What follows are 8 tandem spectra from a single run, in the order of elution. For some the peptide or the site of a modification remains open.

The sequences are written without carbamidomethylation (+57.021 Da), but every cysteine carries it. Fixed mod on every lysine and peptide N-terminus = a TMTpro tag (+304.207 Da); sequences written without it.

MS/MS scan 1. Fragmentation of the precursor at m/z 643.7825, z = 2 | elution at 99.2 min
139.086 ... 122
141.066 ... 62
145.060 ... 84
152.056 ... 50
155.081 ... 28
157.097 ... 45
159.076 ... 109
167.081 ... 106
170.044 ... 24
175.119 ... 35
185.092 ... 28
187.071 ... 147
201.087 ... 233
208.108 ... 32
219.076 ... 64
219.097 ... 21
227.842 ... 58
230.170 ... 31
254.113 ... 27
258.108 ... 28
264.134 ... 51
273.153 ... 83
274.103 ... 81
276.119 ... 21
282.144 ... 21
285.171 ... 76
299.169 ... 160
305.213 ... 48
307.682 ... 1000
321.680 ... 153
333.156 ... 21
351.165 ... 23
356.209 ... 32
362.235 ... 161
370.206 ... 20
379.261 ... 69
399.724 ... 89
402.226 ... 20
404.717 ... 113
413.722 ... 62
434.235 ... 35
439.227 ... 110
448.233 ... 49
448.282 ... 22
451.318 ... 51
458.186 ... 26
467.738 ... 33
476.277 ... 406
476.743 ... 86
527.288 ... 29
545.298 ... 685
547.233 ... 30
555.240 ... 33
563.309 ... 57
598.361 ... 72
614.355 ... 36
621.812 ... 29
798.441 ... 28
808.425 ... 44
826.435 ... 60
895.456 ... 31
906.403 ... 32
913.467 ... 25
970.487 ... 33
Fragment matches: 201.087 = y2-H2O | 219.097 = y2 | 258.108 = y3-H2O | 264.134 = internal PPS-H2O | 274.103 = internal SGE | 276.119 = y3 | 282.144 = internal PPS | 305.213 = whole tag | 362.235 = b1 | 448.282 = a2 | 458.186 = internal PSSGE | 476.277 = b2 | 545.298 = b3-H3PO4 | 547.233 = y6 | 555.240 = internal PPSSGE | 826.435 = b6-H3PO4 | 906.403 = b6-H2O | 913.467 = b7-H3PO4 | 970.487 = b8-H3PO4
What it could be: {"GNS[Phospho]PPSSGEA": "99%"}
Taxon: Homo sapiens

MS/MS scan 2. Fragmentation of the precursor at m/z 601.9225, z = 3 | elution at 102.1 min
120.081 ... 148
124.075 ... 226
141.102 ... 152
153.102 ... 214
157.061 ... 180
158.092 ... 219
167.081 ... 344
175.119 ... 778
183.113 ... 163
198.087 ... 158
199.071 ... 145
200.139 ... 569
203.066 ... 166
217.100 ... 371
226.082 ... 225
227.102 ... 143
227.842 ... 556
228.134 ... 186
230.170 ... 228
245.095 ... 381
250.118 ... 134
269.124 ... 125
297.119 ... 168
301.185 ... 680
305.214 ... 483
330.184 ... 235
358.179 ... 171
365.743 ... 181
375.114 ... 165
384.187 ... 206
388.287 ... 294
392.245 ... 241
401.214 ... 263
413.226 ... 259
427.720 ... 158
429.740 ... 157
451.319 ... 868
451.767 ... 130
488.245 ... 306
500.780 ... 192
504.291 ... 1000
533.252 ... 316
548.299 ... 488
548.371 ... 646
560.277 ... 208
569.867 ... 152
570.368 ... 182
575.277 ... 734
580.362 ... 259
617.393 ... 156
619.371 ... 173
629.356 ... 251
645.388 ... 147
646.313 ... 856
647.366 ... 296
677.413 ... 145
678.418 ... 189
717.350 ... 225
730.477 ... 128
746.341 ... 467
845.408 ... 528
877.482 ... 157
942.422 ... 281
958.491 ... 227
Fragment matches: 158.092 = y1-NH3 | 175.119 = y1 | 305.214 = whole tag | 384.187 = y3-NH3 | 392.245 = b1 | 401.214 = y3 | 488.245 = y4 | 548.299 = b3-H3PO4 | 575.277 = y5 | 646.313 = y6 | 647.366 = b4-H3PO4 | 717.350 = y7
What it could be: {"SSS[Phospho]VSS[Phospho]SAASSPER via the M+1 peak": "15%", "SSS[Phospho]VS[Phospho]SSAASSPER via the M+1 peak": "15%", "SS[Phospho]SVS[Phospho]SSAASSPER via the M+1 peak": "15%", "SSS[Phospho]VSSS[Phospho]AASSPER via the M+1 peak": "10%", "something else": "45%"}
Too few site-determining ions to place the modification firmly.

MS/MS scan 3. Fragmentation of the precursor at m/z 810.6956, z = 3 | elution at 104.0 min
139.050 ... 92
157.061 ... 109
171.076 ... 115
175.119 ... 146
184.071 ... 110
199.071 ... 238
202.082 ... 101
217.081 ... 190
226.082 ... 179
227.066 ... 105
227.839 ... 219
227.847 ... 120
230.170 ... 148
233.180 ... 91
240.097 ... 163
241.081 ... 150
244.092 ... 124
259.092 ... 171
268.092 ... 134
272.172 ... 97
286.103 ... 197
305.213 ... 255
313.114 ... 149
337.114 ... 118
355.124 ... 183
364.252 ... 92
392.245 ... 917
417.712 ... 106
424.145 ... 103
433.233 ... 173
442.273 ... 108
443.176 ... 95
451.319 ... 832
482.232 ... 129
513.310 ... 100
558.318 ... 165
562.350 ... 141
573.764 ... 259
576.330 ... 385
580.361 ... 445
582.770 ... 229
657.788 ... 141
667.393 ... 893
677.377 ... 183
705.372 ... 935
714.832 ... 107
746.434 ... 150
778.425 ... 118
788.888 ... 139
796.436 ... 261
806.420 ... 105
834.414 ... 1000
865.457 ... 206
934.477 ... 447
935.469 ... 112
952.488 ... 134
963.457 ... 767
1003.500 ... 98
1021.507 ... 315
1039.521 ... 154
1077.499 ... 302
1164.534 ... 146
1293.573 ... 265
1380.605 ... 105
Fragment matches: 184.071 = internal NS-H2O | 199.071 = internal SE-H2O | 202.082 = internal NS | 217.081 = internal SE | 226.082 = internal EN-H2O | 241.081 = internal EE-H2O | 244.092 = internal EN | 259.092 = internal EE | 305.213 = whole tag | 364.252 = a1 | 392.245 = b1 | 433.233 = y5-H3PO4 2+ | 443.176 = internal PSEE | 451.319 = y1 | 558.318 = b3-H2O | 562.350 = y2-H2O | 576.330 = b3 | 580.361 = y2 | 667.393 = y3 | 677.377 = a4 | 705.372 = b4 | 778.425 = y4-H2O | 796.436 = y4 | 806.420 = a5 | 834.414 = b5 | 865.457 = y5-H3PO4 | 952.488 = y6-H3PO4 | 963.457 = b6 | 1039.521 = y7-H3PO4 | 1077.499 = b7 | 1164.534 = b8 | 1293.573 = b9 | 1380.605 = b10
What it could be: {"SPSEEENSESSS[Phospho]ESEK": "95%"}
Taxon: Homo sapiens

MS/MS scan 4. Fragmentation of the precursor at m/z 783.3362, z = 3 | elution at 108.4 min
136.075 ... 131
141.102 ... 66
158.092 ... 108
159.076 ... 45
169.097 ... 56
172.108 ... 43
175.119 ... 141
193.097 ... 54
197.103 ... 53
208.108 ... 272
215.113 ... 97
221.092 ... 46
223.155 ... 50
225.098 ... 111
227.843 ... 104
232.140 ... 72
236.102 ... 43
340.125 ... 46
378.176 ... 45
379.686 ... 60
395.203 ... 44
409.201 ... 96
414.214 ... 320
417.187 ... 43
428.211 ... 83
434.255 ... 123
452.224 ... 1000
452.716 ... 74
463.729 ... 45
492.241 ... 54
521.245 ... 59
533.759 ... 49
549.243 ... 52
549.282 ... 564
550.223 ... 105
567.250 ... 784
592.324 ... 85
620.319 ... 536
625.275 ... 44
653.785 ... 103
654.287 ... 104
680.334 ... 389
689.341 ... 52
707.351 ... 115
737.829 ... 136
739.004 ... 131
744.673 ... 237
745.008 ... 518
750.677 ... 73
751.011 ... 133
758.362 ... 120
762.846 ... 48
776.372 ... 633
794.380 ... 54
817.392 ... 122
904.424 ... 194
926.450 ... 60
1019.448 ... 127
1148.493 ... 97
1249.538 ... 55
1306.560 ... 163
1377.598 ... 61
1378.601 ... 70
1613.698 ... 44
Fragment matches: 136.075 = Imm-Y | 141.102 = internal PA-CO | 158.092 = y1-NH3 | 159.076 = internal AS | 169.097 = internal PA | 175.119 = y1 | 193.097 = internal GY-CO | 197.103 = internal SH-CO | 215.113 = y2-NH3 | 221.092 = internal GY | 225.098 = internal SH | 232.140 = y2 | 340.125 = internal DSH | 378.176 = y3-NH3 | 395.203 = y3 | 409.201 = y7 2+ | 434.255 = b1 | 452.224 = y4 | 452.716 = y8 2+ | 549.282 = b2 | 550.223 = y5-NH3 | 567.250 = y5 | 592.324 = a3 | 620.319 = b3 | 680.334 = y6 | 689.341 = b4-H2O | 707.351 = b4 | 750.677 = prec-H3PO4 3+ | 751.011 = prec-H3PO4 3+ isotope | 776.372 = b5-H2O | 794.380 = b5 | 817.392 = y7 | 904.424 = y8 | 1019.448 = y9 | 1148.493 = y10
What it could be: {"EDASSPAGT[Phospho]EDSHLN[Deamidated]GYGR": "90%"}
Taxon: Homo sapiens

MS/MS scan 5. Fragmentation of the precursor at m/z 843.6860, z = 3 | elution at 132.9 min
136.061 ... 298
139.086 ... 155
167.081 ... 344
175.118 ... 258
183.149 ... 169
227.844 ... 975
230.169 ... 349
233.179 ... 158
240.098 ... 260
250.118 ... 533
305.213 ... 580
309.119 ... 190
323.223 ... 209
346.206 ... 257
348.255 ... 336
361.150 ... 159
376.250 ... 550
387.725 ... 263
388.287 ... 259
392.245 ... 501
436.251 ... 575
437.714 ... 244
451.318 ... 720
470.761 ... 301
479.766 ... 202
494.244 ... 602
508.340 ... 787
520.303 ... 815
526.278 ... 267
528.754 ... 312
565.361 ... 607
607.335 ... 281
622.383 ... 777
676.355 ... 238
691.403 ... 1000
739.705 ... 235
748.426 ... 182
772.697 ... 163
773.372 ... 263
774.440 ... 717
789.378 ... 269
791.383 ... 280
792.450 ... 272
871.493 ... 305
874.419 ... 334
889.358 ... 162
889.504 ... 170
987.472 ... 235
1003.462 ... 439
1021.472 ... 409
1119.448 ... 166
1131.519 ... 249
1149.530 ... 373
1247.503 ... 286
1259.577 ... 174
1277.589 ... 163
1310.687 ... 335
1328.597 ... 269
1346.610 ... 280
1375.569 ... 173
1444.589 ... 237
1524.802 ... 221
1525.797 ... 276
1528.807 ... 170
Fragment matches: 305.213 = whole tag | 346.206 = y5-H3PO4 2+ | 392.245 = b1 | 451.318 = y1 | 494.244 = y7 2+ | 508.340 = y2 | 520.303 = b2 | 528.754 = y8-H3PO4 2+ | 565.361 = y3 | 607.335 = b3 | 622.383 = y4 | 676.355 = b4-H3PO4 | 691.403 = y5-H3PO4 | 789.378 = y5 | 791.383 = b5-H3PO4 | 792.450 = y6-H3PO4 | 889.358 = b5 | 889.504 = y7-H3PO4 | 987.472 = y7 | 1021.472 = b7-H3PO4 | 1119.448 = b7 | 1149.530 = b8-H3PO4 | 1247.503 = b8 | 1277.589 = b9-H3PO4 | 1375.569 = b9 | 1444.589 = b10-H3PO4
What it could be: {"SQSS[Phospho]DTEQQS[Phospho]PTS[Phospho]GGGK": "90%", "SQS[Phospho]SDTEQQS[Phospho]PTS[Phospho]GGGK": "5%"}
Too few site-determining ions to place the modification firmly.
Taxon: Homo sapiens

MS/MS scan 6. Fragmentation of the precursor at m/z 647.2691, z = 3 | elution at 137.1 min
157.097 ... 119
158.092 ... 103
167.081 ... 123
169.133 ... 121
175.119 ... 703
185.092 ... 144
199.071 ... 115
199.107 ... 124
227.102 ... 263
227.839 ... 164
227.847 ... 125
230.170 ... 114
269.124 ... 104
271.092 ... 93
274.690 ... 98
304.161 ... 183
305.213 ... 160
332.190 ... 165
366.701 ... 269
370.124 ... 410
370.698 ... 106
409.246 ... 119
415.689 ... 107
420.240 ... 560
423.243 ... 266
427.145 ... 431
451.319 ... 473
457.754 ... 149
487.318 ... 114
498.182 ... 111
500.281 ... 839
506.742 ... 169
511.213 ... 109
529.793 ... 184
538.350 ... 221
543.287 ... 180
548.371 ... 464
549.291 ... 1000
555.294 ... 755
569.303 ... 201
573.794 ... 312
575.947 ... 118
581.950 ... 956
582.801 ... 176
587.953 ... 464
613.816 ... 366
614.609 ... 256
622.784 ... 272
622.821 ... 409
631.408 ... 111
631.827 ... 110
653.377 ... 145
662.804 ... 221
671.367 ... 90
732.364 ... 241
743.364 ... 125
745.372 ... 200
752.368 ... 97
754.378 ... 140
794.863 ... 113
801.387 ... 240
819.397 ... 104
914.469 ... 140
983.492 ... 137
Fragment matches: 158.092 = y1-NH3 | 175.119 = y1 | 304.161 = y2 | 305.213 = whole tag | 332.190 = b3 2+ | 366.701 = b4-H3PO4 2+ | 415.689 = b4 2+ | 420.240 = b1 | 423.243 = b5-H3PO4 2+ | 500.281 = y4 | 506.742 = b6-H3PO4 2+ | 569.303 = y5-H3PO4 | 614.609 = prec-H3PO4 3+ | 732.364 = y6-H3PO4
What it could be: {"DSRS[Phospho]LS[Phospho]YS[Phospho]PVER": "90%", "DS[Phospho]RSLS[Phospho]YS[Phospho]PVER": "10%"}
Too few site-determining ions to place the modification firmly.
Taxon: Homo sapiens

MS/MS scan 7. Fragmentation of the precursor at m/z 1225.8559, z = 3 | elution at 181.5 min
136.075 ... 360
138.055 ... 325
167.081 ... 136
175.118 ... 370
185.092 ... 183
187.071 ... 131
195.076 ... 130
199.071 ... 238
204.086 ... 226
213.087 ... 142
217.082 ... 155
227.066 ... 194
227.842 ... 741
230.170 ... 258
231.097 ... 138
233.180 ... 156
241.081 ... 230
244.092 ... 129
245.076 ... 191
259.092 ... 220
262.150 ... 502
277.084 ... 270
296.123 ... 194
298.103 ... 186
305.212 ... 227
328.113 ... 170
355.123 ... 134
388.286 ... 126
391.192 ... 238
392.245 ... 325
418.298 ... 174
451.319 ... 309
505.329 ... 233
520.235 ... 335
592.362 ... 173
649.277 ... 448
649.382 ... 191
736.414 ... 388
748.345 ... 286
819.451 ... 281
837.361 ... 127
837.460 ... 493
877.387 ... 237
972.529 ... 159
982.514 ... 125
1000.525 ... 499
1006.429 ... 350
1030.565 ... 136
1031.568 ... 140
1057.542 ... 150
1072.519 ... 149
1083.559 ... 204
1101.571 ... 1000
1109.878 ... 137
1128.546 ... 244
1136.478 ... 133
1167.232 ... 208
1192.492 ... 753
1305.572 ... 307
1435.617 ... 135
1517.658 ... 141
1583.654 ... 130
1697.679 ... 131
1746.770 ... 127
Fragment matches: 136.075 = Imm-Y | 175.118 = y1 | 187.071 = internal GE | 199.071 = internal ES-H2O | 217.082 = internal ES | 227.066 = internal N[Deamidated]E-H2O | 231.097 = internal EE-CO | 241.081 = internal EE-H2O | 244.092 = internal AGN[Deamidated] | 245.076 = internal N[Deamidated]E | 259.092 = internal EE | 262.150 = y2 | 277.084 = internal M[Oxidation]E | 305.212 = whole tag | 391.192 = y3 | 392.245 = b1 | 505.329 = b2 | 520.235 = y4 | 592.362 = b3 | 649.277 = y5 | 649.382 = b4 | 736.414 = b5 | 748.345 = y6 | 819.451 = b6-H2O | 837.460 = b6 | 877.387 = y7 | 972.529 = a7 | 982.514 = b7-H2O | 1000.525 = b7 | 1006.429 = y8 | 1083.559 = b8-H2O | 1101.571 = b8 | 1192.492 = y10 | 1305.572 = y11 | 1517.658 = y13-CH4SO
What it could be: {"SISGSTYTPS[Phospho]EAGN[Deamidated]ELDM[Oxidation]ELGEEEVEEESR": "85%", "something else": "15%"}
Taxon: Homo sapiens

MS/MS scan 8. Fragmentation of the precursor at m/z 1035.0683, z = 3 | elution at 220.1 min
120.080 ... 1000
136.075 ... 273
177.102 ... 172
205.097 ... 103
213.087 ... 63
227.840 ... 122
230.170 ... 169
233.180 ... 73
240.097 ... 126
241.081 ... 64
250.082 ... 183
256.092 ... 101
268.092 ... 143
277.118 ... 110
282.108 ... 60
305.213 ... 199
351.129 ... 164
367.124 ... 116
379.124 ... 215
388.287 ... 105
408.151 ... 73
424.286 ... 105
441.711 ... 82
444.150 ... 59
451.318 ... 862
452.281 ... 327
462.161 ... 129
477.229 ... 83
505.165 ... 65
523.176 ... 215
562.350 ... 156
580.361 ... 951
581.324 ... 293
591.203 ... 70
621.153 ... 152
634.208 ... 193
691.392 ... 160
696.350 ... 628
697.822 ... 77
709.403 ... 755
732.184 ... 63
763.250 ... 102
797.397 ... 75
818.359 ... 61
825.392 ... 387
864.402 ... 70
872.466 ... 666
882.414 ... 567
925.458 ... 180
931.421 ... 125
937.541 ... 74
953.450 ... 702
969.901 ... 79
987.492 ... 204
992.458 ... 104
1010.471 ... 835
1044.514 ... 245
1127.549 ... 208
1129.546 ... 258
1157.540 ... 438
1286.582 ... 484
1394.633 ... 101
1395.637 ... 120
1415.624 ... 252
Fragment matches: 120.080 = Imm-F | 136.075 = Imm-Y | 177.102 = internal GF-CO | 205.097 = internal GF | 277.118 = internal FE | 305.213 = whole tag | 424.286 = a1 | 451.318 = y1 | 452.281 = b1 | 562.350 = y2-H2O | 580.361 = y2 | 581.324 = b2 | 691.392 = y3-H2O | 696.350 = b3 | 709.403 = y3 | 797.397 = a4 | 825.392 = b4 | 864.402 = b5-H2O | 872.466 = y4 | 882.414 = b5 | 925.458 = a6 | 953.450 = b6 | 987.492 = y5 | 992.458 = b7-H2O | 1010.471 = b7 | 1044.514 = y6 | 1127.549 = y7-H3PO4 | 1129.546 = a8 | 1157.540 = b8 | 1286.582 = b9 | 1415.624 = b10
What it could be: {"FEDEGAGFEES[Phospho]S[Phospho]ET[Phospho]GDYEEK": "95%"}
Taxon: Homo sapiens

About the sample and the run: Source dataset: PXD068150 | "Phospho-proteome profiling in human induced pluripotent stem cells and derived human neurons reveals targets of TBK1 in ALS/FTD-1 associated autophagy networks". The sample is from Homo sapiens. Peptides were generated by digestion with trypsin. Peptide fragmentation: HCD.